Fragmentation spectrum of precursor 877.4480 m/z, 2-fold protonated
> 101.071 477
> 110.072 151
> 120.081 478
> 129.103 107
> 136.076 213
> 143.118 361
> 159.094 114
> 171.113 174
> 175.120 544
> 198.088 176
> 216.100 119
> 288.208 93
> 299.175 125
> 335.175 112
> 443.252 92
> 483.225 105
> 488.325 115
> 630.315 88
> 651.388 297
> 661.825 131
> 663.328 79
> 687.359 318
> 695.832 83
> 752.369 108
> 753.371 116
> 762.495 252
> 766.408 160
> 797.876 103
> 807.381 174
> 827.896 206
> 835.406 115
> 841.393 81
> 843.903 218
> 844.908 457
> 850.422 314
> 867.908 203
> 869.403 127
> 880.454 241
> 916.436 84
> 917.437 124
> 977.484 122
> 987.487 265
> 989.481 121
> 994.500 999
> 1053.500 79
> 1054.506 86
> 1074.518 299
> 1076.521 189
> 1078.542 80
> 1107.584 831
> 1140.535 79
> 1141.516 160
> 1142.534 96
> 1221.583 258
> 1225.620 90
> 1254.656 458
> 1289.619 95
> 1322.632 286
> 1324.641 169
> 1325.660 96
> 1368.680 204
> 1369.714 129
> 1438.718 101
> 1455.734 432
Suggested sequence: GLQSNFINNDYSLLR [0.99]
Modifications: none
Calculated mass: 1752.8795 Da
Precursor error: +1.1 ppm
Share of listed intensity explained: 51%
Cleavages seen: 12 of 14
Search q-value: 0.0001
Organism: Saccharomyces cerevisiae
Measured neutral mass: 1752.881 Da
Order taken from the database: G1-L2, S12-L13
Peak assignments: 101.071 -> Q immonium, 120.081 -> F immonium, 136.076 -> Y immonium, 143.118 -> a(2), 171.113 -> b(2), 175.120 -> y(1), 198.088 -> QS-H2O internal, 216.100 -> QS internal, 288.208 -> y(2), 299.175 -> b(3), 483.225 -> b(5)-NH3, 488.325 -> y(4), 651.388 -> y(5), 766.408 -> y(6), 880.454 -> y(7), 977.484 -> y(8)-NH3, 994.500 -> y(8), 1107.584 -> y(9), 1254.656 -> y(10), 1368.680 -> y(11), 1438.718 -> y(12)-NH3, 1455.734 -> y(12)

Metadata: The analysed material came from Saccharomyces cerevisiae. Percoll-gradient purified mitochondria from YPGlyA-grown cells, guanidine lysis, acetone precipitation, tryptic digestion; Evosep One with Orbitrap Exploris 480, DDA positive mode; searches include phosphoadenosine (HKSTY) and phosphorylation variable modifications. Conditions of this sample: material: mitochondria; method: Orbitrap Exploris 480, DDA positive mode. Enzyme used for proteolysis: trypsin.